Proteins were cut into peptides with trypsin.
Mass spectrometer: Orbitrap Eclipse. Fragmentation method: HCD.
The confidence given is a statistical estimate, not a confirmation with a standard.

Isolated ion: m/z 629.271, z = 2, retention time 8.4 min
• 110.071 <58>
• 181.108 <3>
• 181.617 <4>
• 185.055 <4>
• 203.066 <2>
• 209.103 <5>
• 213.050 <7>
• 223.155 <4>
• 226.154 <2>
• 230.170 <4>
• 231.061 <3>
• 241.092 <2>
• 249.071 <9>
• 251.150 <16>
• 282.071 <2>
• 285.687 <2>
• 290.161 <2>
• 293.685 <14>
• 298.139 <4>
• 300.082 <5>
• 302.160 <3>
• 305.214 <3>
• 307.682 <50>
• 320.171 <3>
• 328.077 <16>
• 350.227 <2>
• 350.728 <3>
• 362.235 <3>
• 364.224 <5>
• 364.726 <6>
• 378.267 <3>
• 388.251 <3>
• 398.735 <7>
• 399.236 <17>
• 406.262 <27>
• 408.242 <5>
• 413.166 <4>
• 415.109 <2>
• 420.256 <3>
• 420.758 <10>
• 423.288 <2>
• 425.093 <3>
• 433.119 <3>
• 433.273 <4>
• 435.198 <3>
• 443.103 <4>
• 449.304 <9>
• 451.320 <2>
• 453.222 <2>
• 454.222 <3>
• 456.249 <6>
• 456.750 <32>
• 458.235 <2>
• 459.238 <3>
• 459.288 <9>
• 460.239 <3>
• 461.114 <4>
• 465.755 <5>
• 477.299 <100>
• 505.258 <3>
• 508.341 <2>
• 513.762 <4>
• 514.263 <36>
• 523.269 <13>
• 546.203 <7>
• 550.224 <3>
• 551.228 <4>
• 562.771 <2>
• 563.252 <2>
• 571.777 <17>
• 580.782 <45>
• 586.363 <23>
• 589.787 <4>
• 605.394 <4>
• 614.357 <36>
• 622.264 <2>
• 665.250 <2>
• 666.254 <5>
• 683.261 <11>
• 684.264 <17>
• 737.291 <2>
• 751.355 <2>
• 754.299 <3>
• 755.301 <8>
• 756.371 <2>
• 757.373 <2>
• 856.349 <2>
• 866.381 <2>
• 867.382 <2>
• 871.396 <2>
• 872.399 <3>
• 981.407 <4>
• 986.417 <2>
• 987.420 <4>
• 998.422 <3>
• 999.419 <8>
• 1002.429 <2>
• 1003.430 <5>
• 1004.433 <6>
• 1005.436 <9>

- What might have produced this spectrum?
  #1 (tmtpro)-TAHLS(ph)DDD - confident

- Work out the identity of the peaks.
  H immonium 110.07, y2-H2O 231.06, y2 249.07, tag ion 305.21, b4²⁺ 364.22, a1 378.27, b5-H3PO4²⁺ 398.74, b1 406.26, y4-H3PO4 433.12, a2 449.30, b6-H3PO4²⁺ 456.25, b2-H2O 459.29, b2 477.30, b7-H3PO4²⁺ 513.76, y5-H3PO4 546.20, a3 586.36, b3 614.36, y6-H3PO4 683.26, y7-H3PO4 754.30

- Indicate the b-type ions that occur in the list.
  b1, b2, b3 and b4.

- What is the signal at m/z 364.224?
  The signal at m/z 364.224 is annotated b4²⁺: the first 4 residues (TAHL), charge 2+.

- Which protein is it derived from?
  Transmembrane protein 44 (TMEM44, Q2T9K0), residues 468 to 475.

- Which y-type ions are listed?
  y2.